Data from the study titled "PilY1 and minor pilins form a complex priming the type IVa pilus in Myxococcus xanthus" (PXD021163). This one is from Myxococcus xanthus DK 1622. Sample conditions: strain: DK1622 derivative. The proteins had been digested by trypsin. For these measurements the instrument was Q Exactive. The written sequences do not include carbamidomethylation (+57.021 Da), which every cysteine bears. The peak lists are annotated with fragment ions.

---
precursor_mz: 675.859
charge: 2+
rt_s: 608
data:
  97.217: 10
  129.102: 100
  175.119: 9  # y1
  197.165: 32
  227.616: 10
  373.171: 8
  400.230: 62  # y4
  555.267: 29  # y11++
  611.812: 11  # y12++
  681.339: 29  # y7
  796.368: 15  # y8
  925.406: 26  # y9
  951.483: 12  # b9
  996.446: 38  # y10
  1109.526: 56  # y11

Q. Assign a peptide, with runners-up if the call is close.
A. KILAEDSGHPGAR
Reliability: 99%

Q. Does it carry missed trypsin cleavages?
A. Yes: after K1 (1 in all).

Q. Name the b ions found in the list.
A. b9.